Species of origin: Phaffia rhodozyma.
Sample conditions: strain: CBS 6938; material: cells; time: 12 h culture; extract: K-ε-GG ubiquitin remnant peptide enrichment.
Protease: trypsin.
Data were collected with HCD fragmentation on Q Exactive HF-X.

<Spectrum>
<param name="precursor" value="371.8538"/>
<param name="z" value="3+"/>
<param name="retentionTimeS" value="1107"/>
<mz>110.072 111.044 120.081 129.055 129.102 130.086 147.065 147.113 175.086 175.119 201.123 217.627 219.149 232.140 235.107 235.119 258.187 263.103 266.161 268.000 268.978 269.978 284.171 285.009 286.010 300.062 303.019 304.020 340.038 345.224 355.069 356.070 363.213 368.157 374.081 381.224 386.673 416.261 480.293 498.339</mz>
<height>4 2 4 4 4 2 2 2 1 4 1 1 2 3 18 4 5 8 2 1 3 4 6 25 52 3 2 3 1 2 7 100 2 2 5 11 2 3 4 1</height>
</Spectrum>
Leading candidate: TEHMAQAIGR - 90%
Theoretical neutral mass: 1112.5397 Da | Error: -0.1 ppm | Cleavages seen: 5 of 9 | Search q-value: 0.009 | Protein: Metallo-hydrolase oxidoreductase (A0A0F7SIP5) | Protein positions: 493-502 | Precursor neutral mass: 1112.540 Da | Order not shown by the fragments: T1-H3, M4-Q6
Explained peaks:
110.072 → immonium H
175.119 → y1
232.140 → y2
345.224 → y3
368.157 → b3
416.261 → y4